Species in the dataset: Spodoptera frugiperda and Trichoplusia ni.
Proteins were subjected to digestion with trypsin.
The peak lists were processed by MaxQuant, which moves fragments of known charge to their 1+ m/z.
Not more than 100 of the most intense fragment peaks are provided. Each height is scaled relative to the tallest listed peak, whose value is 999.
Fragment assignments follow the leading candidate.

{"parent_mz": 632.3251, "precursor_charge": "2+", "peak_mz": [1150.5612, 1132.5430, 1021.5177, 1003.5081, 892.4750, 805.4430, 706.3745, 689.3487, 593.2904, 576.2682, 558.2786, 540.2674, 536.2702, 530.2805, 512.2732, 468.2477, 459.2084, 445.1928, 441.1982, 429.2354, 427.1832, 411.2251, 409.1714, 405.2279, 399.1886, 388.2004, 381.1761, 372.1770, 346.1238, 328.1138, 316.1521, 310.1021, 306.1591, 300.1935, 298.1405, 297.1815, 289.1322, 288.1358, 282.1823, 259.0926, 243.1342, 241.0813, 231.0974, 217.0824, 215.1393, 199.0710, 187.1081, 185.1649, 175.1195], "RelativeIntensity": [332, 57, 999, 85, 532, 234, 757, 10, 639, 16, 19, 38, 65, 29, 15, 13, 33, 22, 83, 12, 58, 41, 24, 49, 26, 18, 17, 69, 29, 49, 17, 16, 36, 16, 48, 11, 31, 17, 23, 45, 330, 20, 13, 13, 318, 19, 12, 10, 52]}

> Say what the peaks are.
1021.5177 (y9+), 706.3745 (y6+), 593.2904 (y5+), 892.4750 (y8+), 1150.5612 (y10+), 243.1342 (b2+), 215.1393 (a2+), 805.4430 (y7+), 1003.5081 (y9-H2O+), 441.1982 (b4-H2O+), 372.1770 (b3+), 536.2702 (y4+), 1132.5430 (y10-H2O+), 175.1195 (y1+), 328.1138 (int(EES-H2O)), 405.2279 (y3+), 298.1405 (int(ESV-H2O)), 259.0926 (int(EE)), 540.2674 (b5-H2O+), 306.1591 (y2+), 459.2084 (b4+), 289.1322 (y2-NH3+), 530.2805 (a5+), 346.1238 (int(EES)), 282.1823 (int(SVL-H2O)), 445.1928 (int(EESV)), 241.0813 (int(EE-H2O)), 558.2786 (b5+), 199.0710 (int(ES-H2O)), 388.2004 (y3-NH3+), 316.1521 (int(ESV)), 288.1358 (int(GMV)), 576.2682 (y5-NH3+), 300.1935 (int(SVL)), 217.0824 (int(ES)), 231.0974 (int(EE-CO)), 187.1081 (int(SV)), 429.2354 (int(ESVL)), 689.3487 (y6-NH3+)

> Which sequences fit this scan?
IEESVLGMVMR 99%

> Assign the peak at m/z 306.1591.
The signal at m/z 306.1591 is annotated y2+: the last 2 residues (MR), charge 1+.